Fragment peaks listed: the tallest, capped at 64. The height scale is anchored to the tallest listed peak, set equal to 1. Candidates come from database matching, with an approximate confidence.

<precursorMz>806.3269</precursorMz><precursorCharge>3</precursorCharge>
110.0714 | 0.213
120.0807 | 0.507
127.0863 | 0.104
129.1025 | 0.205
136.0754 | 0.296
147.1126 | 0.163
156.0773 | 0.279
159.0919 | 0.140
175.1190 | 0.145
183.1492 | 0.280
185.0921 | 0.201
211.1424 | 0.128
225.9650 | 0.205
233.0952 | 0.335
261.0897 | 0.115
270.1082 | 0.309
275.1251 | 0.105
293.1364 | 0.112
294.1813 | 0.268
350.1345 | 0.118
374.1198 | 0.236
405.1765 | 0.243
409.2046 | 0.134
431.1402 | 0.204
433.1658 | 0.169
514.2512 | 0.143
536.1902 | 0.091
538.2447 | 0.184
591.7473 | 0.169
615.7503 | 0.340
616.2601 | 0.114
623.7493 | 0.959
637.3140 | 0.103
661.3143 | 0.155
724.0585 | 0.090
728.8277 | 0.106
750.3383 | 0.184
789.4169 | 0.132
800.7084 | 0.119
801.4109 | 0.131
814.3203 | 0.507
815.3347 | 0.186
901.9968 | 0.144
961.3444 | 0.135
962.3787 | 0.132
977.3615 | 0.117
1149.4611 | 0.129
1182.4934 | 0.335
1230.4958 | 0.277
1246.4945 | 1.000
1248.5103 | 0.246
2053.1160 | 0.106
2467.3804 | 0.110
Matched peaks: y1 +H (156.08), y2 +H (293.14), y6 (814.32), y9 +GDY (1149.46), y10 +P (1246.49), y10 2+ (623.75), y12 2+ +PI (728.83), b2 +EM (261.09), b8 (961.34), y2-H2O (275.13), y6-CH4SO (750.34), y10-CH4SO (1182.49), b3-H2O (374.12), b4-H2O (431.14), a2 (233.10), PI-CO internal (183.15), PI internal (211.14), PGD internal (270.11), SDF internal (350.13), Imm-H (110.07), Imm-F (120.08), Imm-Y (136.08)
Likeliest peptide: EMMGYSDFPIPGDYPNYM[+15.9949]HH [good, 85%]
Modifications: oxidation on M18; Theoretical neutral mass: 2415.9599 Da; Precursor mass error: -0.4 ppm; Share of listed intensity explained: 57%; Bonds covered: 7 of 19; Cleavage: one end was not made by the enzyme; Order not fixed by the main ion series: E1-M2, M3-F8, P9-I10, G12-Y14, P15-M18

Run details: Taxonomy: Scophthalmus maximus. The sample: material: liver lipid droplets; time: 48 hours post-injection; treatment: PBS injection (control). Digestion enzyme: trypsin. MS2 spectra: HCD, acquired on Q Exactive HF.